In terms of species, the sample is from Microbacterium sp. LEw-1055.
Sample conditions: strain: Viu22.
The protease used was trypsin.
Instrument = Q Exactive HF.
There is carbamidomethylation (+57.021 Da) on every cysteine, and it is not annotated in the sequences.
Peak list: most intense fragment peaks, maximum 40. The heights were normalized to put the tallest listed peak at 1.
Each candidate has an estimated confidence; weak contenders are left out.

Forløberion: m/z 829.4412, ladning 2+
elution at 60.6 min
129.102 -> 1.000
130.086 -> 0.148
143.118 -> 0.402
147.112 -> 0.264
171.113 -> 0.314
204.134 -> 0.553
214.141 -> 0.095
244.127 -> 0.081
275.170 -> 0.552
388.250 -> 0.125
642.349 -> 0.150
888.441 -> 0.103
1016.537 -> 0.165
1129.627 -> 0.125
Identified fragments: 147.11 y1 +K | 204.13 y2 +G | 275.17 y3 +A | 388.25 y4 +I | 888.44 y9 | 1016.54 y10 +K | 1129.63 y11 +I | 171.11 b2 +GL | 642.35 b6 | 129.10 y1-H2O | 130.09 y1-NH3 | 143.12 a2 | 244.13 internal-DK
Assignment: GLDDKIKNAAEDIAGK
Estimated probability: 99%
Mods: none
Elemental formula: C70H120N20O26
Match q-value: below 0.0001
Order taken from the database: G1-L2, D3-K5, N8-D12